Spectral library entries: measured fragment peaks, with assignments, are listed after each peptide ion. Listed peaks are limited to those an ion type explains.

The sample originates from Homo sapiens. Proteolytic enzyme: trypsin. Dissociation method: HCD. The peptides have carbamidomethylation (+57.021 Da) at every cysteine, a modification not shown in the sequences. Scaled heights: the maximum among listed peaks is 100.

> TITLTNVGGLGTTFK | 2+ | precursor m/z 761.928
add_peak(120.081, 13) <immonium F> | add_peak(129.102, 17) <y1-H2O+> | add_peak(130.086, 6) <y1-NH3+> |
add_peak(143.117, 14) <internal-GL-CO> | add_peak(147.112, 12) <y1+> | add_peak(171.112, 11) <internal-GL> |
add_peak(187.143, 100) <a2+> | add_peak(215.138, 52) <b2+> | add_peak(216.097, 8) <internal-TN> |
add_peak(294.180, 6) <y2+> | add_peak(298.175, 30) <b3-H2O+> | add_peak(316.186, 28) <b3+> |
add_peak(395.228, 8) <y3+> | add_peak(411.261, 8) <b4-H2O+> | add_peak(553.296, 16) <y5+> |
add_peak(723.402, 11) <y7+> | add_peak(780.425, 60) <y8+> | add_peak(879.491, 19) <y9+> |
add_peak(993.532, 26) <y10+> | add_peak(1094.580, 33) <y11+> | add_peak(1207.663, 10) <y12+> |
add_peak(1308.712, 23) <y13+>
Estimated confidence: confident, 99%

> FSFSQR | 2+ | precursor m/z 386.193
add_peak(120.081, 100) <immonium F> | add_peak(175.120, 17) <y1+> | add_peak(207.114, 37) <a2+> |
add_peak(235.109, 10) <b2+> | add_peak(303.179, 5) <y2+> | add_peak(390.210, 22) <y3+> |
add_peak(537.280, 57) <y4+> | add_peak(624.311, 62) <y5+>
Estimated confidence: confident, 98%